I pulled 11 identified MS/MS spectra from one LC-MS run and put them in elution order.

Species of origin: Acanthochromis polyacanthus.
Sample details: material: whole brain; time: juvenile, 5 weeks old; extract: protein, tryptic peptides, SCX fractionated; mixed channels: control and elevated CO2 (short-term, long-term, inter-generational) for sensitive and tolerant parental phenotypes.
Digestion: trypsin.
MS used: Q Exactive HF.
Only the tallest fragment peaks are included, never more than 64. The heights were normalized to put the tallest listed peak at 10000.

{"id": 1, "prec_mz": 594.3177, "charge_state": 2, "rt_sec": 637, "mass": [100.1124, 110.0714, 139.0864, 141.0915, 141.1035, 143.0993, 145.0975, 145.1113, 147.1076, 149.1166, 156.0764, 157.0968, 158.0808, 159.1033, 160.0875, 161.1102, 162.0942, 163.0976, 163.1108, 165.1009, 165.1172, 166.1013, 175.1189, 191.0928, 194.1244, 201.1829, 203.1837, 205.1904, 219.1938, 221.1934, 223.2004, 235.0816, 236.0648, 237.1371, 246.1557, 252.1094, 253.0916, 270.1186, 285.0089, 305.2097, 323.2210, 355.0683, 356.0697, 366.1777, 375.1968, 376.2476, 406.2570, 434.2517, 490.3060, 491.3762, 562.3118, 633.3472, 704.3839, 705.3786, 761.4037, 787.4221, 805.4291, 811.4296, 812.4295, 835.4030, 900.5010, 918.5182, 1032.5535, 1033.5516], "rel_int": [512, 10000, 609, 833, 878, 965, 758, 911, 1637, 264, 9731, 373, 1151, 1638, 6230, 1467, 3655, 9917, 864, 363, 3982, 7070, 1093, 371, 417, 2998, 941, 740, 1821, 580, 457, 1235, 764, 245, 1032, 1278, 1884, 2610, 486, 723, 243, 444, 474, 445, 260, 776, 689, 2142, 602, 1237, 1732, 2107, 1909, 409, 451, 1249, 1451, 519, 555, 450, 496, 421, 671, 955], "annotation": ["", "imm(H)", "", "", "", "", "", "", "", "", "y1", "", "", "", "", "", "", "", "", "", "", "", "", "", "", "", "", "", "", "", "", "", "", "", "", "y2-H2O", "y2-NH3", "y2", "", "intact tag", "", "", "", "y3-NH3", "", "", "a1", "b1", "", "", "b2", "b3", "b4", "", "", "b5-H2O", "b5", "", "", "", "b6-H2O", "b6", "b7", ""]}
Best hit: (itraq8)-EQAATLNH
Match probability: 99%
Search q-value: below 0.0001 | From protein: Mitochondrial proton/calcium exchanger protein (A0A3Q1FHZ0) | Protein's organism: Acanthochromis polyacanthus

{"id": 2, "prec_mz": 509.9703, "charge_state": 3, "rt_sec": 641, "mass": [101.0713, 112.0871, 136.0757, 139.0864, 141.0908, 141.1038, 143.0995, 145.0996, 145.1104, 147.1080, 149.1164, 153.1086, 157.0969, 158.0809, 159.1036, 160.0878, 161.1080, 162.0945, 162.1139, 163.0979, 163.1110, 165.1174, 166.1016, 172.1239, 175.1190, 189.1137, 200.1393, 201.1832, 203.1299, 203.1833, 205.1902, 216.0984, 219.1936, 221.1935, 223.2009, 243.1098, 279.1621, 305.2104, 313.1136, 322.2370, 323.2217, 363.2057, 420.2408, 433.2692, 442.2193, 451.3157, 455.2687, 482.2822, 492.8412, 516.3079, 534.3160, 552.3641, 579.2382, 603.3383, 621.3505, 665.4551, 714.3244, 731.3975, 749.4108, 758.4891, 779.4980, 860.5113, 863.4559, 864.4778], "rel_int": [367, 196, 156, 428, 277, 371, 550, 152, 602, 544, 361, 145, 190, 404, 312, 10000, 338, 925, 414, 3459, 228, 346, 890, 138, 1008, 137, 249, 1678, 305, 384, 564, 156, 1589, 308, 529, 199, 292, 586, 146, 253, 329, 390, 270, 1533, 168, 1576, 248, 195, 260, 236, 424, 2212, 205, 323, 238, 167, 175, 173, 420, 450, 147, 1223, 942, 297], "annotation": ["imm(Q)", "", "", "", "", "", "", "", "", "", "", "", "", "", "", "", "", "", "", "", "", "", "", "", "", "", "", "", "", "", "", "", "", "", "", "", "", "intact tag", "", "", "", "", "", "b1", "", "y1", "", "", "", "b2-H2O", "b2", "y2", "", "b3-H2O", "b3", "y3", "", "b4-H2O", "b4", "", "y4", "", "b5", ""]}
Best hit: (itraq8)-QTSQNITK(itraq8)
Match probability: 99%
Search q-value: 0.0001 | From protein: Bassoon presynaptic cytomatrix protein (BSN, A0A3Q1ESJ5) | Protein's organism: Acanthochromis polyacanthus

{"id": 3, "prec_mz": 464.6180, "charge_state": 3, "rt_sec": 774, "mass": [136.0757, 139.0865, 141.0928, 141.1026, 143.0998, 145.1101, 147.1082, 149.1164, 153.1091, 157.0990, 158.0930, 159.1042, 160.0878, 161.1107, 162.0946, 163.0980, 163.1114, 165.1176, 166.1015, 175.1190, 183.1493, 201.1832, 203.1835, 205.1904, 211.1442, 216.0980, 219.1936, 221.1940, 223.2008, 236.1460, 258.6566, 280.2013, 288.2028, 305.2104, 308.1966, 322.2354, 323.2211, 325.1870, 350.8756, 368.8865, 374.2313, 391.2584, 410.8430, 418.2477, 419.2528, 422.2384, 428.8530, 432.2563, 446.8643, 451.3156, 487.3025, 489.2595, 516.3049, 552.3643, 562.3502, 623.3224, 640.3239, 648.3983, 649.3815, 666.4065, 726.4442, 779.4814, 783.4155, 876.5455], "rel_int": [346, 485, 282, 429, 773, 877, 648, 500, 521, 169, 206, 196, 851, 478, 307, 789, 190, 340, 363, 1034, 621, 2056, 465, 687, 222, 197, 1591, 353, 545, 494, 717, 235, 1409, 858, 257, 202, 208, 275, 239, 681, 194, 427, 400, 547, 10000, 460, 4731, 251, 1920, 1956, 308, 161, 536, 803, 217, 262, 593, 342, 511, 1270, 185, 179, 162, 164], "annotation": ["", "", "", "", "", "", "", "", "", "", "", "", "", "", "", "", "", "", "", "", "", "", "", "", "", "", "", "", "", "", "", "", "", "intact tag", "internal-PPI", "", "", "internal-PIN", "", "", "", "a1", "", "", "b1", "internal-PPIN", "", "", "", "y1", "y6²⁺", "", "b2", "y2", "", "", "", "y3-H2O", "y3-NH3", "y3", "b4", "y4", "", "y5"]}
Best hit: (itraq8)-NPPINTK(itraq8)
Match probability: 99%
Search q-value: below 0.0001

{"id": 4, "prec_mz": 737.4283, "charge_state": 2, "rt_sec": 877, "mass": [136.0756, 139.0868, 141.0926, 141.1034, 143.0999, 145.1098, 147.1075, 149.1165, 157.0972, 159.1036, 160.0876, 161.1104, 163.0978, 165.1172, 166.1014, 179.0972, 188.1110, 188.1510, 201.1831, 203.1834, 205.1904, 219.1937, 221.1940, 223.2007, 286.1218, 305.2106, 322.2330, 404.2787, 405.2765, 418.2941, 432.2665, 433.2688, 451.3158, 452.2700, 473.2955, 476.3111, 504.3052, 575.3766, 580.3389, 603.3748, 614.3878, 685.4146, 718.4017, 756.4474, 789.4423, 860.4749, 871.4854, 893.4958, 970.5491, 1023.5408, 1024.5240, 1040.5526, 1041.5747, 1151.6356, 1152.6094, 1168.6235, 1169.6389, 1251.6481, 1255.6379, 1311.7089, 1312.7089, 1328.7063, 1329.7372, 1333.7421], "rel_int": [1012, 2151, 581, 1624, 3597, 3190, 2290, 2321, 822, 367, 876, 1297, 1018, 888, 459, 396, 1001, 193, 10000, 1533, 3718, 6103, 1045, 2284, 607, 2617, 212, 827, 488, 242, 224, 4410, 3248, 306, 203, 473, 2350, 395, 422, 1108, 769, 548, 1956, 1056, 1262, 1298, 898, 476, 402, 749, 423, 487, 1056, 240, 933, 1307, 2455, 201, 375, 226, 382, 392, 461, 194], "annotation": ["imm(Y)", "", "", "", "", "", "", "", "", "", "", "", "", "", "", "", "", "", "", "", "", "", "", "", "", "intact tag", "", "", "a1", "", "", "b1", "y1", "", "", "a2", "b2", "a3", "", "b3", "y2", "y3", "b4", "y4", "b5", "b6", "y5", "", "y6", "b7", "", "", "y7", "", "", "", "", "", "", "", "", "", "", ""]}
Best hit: (itraq8)-QAVDAAYK(itraq8)
Match probability: 99%
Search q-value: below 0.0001 | From protein: Succinate-semialdehyde dehydrogenase (A0A3Q1EYE5) | Protein's organism: Acanthochromis polyacanthus

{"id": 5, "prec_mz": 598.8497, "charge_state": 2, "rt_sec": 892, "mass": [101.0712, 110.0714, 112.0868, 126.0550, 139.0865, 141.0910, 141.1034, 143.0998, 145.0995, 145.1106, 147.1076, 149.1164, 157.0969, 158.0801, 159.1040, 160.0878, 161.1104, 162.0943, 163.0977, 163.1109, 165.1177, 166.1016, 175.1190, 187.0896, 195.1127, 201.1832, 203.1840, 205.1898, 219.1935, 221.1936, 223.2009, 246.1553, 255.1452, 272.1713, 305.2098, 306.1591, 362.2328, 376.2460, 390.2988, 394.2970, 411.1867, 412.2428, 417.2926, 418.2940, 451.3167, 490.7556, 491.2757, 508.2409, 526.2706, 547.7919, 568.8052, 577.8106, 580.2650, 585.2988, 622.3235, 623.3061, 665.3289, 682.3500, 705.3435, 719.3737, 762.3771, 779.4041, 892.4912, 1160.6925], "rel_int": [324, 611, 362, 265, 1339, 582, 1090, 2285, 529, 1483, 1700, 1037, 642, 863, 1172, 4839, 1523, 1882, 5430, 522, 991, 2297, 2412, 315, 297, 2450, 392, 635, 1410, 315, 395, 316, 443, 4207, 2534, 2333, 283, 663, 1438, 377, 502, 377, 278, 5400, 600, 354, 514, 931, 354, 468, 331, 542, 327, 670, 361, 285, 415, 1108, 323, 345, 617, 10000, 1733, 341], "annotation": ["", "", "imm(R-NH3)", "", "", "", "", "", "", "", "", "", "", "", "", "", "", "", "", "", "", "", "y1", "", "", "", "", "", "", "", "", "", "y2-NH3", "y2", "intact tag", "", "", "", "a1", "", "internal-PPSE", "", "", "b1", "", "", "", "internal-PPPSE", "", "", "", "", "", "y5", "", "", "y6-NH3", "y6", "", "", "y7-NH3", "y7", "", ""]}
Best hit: (itraq8)-IPPPSEPR
Match probability: 95%
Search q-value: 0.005 | From protein: Alpha-1,4 glucan phosphorylase (A0A3Q1GHN3) | Protein's organism: Acanthochromis polyacanthus

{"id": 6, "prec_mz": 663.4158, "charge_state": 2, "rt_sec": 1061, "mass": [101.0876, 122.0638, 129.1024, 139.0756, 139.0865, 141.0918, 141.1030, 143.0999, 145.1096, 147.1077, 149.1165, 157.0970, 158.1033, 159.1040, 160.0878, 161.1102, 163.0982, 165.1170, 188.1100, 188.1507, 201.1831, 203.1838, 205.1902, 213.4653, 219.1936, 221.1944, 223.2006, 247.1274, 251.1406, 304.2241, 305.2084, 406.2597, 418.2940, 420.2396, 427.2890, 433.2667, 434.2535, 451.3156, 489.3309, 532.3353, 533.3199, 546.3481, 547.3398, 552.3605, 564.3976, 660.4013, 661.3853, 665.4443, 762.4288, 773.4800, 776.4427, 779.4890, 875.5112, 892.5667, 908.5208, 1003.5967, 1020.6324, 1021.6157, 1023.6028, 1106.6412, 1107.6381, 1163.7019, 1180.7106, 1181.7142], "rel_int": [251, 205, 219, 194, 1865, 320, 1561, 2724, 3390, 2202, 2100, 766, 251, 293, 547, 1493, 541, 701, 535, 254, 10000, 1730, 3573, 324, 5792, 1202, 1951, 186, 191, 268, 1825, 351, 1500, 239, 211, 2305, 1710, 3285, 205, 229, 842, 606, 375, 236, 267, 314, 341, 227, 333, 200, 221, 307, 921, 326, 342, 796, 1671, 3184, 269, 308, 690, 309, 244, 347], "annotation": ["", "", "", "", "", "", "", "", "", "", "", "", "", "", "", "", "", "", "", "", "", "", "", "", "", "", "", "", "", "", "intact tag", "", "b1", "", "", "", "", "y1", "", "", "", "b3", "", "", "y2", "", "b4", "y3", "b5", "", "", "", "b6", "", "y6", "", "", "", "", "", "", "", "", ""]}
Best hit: (itraq8)-IGADTLK(itraq8)
Match probability: 85%
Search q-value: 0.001 | From protein: SET binding protein 1 (A0A3Q1FJ28) | Protein's organism: Acanthochromis polyacanthus

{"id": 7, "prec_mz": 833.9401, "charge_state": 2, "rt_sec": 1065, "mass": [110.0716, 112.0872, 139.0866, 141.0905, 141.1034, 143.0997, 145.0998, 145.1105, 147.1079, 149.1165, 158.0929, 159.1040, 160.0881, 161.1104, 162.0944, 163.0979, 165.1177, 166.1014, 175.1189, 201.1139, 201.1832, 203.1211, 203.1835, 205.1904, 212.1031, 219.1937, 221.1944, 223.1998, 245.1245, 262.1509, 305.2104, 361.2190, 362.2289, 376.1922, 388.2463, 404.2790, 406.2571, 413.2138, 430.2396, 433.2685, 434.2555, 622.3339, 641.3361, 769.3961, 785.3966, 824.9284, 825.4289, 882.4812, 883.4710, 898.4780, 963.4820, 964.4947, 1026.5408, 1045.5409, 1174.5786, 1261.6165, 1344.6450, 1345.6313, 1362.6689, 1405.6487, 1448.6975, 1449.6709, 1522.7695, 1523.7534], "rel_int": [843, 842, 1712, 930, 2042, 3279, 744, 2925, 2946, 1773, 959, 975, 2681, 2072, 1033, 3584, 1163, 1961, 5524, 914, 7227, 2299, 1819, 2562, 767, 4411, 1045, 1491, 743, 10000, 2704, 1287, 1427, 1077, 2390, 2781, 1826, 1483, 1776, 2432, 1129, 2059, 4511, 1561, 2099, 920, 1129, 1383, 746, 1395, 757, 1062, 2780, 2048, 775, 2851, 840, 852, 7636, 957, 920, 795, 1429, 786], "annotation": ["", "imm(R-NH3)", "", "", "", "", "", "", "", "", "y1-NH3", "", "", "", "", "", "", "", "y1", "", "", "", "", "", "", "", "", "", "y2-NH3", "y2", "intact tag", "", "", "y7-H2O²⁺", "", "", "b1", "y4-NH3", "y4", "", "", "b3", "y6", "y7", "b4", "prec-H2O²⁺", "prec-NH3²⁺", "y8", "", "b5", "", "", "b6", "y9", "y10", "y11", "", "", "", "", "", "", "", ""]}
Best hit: (itraq8)-TSEYLQPNPASR
Match probability: 99%
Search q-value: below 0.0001 | From protein: Endophilin-A2 (A0A3Q1FGS8) | Protein's organism: Acanthochromis polyacanthus

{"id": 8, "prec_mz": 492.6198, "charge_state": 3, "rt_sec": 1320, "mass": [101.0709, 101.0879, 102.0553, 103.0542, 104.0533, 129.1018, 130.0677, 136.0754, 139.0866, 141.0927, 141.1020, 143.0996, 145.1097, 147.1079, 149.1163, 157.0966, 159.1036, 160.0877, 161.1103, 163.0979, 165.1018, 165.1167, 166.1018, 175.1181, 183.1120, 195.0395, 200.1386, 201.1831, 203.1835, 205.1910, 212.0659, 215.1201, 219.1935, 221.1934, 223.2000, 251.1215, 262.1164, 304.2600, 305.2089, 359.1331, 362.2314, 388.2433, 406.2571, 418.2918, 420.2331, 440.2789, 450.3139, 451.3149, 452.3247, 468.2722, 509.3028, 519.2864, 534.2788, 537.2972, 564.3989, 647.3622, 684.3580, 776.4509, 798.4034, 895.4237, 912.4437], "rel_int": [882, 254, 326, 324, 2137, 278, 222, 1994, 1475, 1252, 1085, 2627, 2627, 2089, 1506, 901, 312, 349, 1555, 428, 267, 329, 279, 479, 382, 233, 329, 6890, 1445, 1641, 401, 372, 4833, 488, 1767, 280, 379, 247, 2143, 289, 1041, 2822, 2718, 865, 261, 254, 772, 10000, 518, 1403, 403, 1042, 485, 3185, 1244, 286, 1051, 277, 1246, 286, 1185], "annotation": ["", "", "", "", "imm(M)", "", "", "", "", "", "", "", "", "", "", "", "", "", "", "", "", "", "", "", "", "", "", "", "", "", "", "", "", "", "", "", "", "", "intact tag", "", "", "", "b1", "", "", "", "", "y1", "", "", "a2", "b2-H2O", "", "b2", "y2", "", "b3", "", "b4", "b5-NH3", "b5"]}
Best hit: (itraq8)-TMFNNLK(itraq8)
Match probability: 99%
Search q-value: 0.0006 | From protein: ATP synthase subunit d, mitochondrial (A0A3Q1G8K0) | Protein's organism: Acanthochromis polyacanthus

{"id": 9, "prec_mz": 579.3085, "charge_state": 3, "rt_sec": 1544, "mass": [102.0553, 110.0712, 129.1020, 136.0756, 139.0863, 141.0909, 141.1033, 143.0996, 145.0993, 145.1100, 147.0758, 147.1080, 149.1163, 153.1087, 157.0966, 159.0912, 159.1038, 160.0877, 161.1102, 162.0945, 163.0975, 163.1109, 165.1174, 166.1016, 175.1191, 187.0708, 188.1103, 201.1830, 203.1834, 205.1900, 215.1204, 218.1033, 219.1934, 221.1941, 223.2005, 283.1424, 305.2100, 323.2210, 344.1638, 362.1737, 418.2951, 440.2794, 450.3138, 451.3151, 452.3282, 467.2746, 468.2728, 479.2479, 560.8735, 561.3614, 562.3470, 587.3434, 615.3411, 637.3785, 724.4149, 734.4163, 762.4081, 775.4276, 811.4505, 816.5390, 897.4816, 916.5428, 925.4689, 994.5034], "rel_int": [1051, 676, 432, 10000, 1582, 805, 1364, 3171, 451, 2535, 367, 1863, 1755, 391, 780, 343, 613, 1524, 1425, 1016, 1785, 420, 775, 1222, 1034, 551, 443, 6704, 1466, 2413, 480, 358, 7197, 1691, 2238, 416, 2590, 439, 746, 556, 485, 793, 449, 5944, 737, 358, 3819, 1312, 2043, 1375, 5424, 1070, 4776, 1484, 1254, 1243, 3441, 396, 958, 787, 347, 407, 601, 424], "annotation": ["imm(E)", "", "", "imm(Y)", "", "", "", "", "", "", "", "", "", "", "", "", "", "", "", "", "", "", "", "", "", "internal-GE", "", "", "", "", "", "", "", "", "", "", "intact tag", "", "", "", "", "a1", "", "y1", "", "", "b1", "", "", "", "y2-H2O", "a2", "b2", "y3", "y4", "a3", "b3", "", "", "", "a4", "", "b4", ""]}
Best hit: (itraq8)-YFFYSSGEK(itraq8)
Match probability: 99%
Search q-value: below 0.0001

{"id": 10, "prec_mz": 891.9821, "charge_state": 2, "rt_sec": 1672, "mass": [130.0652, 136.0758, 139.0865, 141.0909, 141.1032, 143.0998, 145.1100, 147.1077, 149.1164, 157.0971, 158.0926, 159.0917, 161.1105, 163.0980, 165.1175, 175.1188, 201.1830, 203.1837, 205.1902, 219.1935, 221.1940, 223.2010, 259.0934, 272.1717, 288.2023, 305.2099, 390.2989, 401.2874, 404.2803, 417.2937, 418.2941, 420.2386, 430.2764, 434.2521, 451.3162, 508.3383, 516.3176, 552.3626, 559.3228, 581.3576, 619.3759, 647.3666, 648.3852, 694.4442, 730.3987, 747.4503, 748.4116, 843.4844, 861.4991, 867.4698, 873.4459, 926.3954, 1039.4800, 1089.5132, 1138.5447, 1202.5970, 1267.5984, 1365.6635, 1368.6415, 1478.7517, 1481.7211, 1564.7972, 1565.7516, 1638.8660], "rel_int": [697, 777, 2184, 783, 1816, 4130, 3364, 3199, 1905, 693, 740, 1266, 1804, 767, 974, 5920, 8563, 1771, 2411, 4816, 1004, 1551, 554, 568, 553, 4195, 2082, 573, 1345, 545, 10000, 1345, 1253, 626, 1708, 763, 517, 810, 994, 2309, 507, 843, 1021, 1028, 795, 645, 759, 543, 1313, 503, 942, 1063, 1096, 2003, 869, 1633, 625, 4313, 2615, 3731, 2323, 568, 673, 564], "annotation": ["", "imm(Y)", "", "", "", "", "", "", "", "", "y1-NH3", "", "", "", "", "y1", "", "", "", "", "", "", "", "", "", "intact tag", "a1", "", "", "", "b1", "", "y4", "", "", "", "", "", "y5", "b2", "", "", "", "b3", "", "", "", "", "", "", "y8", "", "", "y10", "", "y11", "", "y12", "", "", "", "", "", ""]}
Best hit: (itraq8)-IYLSENAEELAAR
Match probability: 99%
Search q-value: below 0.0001 | From protein: DCC-interacting protein 13-alpha (A0A3Q1F661) | Protein's organism: Acanthochromis polyacanthus

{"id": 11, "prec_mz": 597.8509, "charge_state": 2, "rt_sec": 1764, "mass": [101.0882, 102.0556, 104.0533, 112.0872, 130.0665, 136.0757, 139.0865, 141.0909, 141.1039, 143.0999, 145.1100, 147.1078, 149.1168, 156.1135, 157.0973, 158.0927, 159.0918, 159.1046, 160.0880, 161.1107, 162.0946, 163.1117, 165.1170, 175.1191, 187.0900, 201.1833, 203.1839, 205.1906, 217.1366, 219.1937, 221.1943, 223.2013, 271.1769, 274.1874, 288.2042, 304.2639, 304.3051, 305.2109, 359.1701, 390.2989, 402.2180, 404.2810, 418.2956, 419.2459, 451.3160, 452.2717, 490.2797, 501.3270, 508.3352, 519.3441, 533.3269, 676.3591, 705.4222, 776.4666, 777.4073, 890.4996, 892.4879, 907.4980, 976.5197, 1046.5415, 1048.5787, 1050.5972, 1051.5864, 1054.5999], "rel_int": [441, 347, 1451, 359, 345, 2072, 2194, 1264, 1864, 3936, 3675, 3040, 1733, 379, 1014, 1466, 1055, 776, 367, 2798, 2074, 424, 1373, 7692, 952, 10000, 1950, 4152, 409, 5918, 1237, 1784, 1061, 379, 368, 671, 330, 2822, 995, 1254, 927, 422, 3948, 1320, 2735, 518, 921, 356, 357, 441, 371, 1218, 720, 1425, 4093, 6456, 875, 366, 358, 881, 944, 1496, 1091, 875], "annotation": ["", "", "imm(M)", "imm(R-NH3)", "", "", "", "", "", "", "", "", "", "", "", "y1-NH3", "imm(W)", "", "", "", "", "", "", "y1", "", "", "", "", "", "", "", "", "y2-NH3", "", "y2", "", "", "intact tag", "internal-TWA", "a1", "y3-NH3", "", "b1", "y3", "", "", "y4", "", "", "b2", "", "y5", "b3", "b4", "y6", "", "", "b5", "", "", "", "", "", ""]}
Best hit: (itraq8)-ITWAMIR
Match probability: 99%
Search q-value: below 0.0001